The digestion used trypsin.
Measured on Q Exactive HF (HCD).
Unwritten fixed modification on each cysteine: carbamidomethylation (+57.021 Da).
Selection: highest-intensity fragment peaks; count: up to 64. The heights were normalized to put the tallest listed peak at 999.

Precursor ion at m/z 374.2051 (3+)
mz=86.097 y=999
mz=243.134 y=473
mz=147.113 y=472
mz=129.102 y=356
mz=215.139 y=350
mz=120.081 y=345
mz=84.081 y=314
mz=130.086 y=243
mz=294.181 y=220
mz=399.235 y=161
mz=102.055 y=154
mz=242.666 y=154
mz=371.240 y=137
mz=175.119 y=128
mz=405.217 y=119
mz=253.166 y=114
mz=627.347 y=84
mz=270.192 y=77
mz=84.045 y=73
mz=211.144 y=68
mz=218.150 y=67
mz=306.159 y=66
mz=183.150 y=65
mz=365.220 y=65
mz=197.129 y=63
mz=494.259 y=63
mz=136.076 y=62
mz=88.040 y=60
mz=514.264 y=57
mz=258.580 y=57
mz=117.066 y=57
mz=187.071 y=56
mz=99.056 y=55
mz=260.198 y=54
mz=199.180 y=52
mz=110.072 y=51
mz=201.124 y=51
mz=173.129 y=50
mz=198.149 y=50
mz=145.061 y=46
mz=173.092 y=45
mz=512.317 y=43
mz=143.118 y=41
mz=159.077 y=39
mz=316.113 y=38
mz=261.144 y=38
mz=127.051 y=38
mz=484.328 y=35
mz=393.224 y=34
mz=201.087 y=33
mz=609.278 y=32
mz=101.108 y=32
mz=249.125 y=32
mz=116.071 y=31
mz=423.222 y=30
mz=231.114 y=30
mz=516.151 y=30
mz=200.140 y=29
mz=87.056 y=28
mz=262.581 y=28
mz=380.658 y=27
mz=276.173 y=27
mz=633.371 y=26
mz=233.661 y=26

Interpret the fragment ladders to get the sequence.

The uncharged mass of the precursor at m/z 374.2051 (3+) is 1119.593 Da.

For the y series, read from the C-terminus and start from water plus a proton (19.018):
y1 147.113: +128.095 = K
y2 294.181: +147.068 = F
y3 423.222: +129.041 = E
y4 494.259: +71.037 = A
Last y -> MH+ (whole peptide): 626.34 = a gap that this step does not resolve

b series, N-terminal end first, starting from the mass of a proton (1.007):
b2 270.192: +269.185 = possibly L/I + R
b3 399.235: +129.043 = E
b4 512.317: +113.082 = L/I
b5 627.347: +115.030 = D

So far the sequence reads {269.185}ELDAEFK, with masses in place of the unread parts. L stands for leucine or isoleucine, which have the same mass.

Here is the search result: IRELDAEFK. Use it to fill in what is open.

IR weighs 269.185, for the gap of 269.185.
Peptide mass: 1119.592 Da (calculated).

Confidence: 99%
Ions assigned:
- immonium E-18, 84.045
- immonium K-17, 84.081
- immonium L/I, 86.097
- immonium D, 88.040
- immonium K, 101.108
- immonium E, 102.055
- immonium F, 120.081
- y1-18, 129.102
- y1-17, 130.086
- y1, 147.113
- internal DA-28, 159.077
- internal AE-28, 173.092
- internal DA, 187.071
- internal AE, 201.087
- internal EL-28, 215.139
- internal EL, 243.134
- b2-17, 253.166
- b2, 270.192
- y2-18, 276.173
- y2, 294.181
- internal DAE, 316.113
- a3, 371.240
- b3, 399.235
- y3-18, 405.217
- y3, 423.222
- a4, 484.328
- y4, 494.259
- b4, 512.317
- internal RELD, 514.264
- b5, 627.347